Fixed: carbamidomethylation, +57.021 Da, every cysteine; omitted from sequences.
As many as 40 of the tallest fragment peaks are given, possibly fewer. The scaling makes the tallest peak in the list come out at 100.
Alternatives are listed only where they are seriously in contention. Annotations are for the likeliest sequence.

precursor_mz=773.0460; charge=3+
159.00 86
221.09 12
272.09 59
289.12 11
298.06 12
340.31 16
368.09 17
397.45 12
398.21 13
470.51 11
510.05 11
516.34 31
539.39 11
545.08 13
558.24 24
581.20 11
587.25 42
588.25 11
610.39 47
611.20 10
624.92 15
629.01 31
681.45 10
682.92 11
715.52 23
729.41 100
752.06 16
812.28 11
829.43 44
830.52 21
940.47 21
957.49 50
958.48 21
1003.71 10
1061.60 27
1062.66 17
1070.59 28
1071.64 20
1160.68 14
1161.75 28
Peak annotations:
272.09	y2
516.34	y4
587.25	y5
715.52	y6
829.43	y7
957.49	y8
1070.59	y9
629.01	y10²⁺
221.09	b2
1061.60	b10
940.47	y8-NH3
729.41	b7-H2O
159.00	imm(W)
588.25	y5 13C
830.52	y7 13C
958.48	y8 13C
1062.66	b10 13C
1071.64	y9 13C
Peptide candidates:
#1 YGLVAKDENAWIQNQADEPR | firm, 99%
Molecular formula: C101H153N29O34
Precursor mass error: +1.2 ppm
Explained intensity: 66%
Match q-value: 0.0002
Measured neutral mass: 2316.116 Da
Residues the ladder does not order: Y1-G2, L3-A10, D17-E18, P19-R20

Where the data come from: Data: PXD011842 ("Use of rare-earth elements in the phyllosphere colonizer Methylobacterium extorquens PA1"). Species sampled: Methylorubrum extorquens PA1. Recorded for this sample: strain: PA1; material: bacterial cells. enzyme=trypsin. Precursors were fragmented using HCD; instrument: Orbitrap Fusion. Fragment masses are of low resolution, good to about 0.5 m/z.